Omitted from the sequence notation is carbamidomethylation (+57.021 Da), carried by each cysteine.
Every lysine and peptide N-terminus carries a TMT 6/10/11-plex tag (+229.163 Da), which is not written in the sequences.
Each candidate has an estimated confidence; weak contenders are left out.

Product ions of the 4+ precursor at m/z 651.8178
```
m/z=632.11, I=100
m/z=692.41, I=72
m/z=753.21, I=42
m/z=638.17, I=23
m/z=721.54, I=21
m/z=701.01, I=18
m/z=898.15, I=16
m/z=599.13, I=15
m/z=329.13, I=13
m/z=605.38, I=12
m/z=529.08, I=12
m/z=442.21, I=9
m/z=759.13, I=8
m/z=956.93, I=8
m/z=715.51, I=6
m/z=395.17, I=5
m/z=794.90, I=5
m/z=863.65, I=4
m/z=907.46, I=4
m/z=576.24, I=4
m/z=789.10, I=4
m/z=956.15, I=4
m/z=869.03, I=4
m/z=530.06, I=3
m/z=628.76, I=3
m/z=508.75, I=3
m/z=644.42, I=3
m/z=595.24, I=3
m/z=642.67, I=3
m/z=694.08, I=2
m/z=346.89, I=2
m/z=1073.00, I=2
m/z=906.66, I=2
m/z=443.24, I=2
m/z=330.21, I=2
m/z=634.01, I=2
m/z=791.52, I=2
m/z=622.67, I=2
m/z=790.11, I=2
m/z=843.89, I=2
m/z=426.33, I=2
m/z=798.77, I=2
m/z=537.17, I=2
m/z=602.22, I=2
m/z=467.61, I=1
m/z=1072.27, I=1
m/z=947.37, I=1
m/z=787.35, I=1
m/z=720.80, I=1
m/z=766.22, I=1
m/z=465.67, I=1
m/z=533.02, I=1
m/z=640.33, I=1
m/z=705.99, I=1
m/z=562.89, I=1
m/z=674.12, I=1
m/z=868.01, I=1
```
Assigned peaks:
y5: 692.41
y6 +P: 789.10
y6^2+: 395.17
y15^2+: 794.90
b3 +LYV: 605.38
b16^2+: 956.93
y6 13C: 790.11
Hits:
* LYVTYFGGDEAAGLEPDLECR (prob. 0.90)
Mods: only the fixed ones
Elemental formula: C113[13C]4H175N26[15N]O38S
Precursor mass error: +0.2 ppm
Cleavages seen: 4 of 20
Protein match: Alanine--tRNA ligase, cytoplasmic (Aars1, Q8BGQ7)
Residues: 133-153
Taxon: Mus musculus
Measured neutral mass: 2603.242 Da
Order not shown by the fragments: L1-V3, T4-F6, G7-E15, D17-R21

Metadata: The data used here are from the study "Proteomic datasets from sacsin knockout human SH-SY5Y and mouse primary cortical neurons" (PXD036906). The sample material stems from Mus musculus. Digestion: trypsin. Peptide fragmentation: CID. MS2 resolution: low (0.5 m/z tolerance).